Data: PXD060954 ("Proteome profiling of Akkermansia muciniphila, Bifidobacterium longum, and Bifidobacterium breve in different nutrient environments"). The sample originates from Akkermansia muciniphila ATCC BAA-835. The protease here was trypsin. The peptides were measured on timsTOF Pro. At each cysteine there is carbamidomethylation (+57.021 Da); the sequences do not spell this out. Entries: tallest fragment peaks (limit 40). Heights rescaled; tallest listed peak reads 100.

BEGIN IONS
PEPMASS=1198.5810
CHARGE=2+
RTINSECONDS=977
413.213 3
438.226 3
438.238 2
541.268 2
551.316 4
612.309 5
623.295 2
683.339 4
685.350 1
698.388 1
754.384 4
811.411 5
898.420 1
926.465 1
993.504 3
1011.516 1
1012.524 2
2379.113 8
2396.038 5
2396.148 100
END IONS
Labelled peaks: y3 (438.24), y4 (551.32), y5 (698.39), y7 (926.47), b4 (413.21), b5 (541.27), b6 (612.31), b7 (683.34), b8 (754.38), b9 (811.41), b10 (898.42), b11 (1011.52), b11-18 (993.50), parent (2396.15)
Match: AQNVQAAAGSIGSEGENNFIQYK
Confidence: 0.90
Theoretical neutral mass: 2395.1404 Da
Mass error: +2.9 ppm
Matched intensity: 87%
Organism: Akkermansia muciniphila
Precursor neutral mass: 2395.147 Da
Residues the ladder does not order: A1-V4, G12-E16, Q21-K23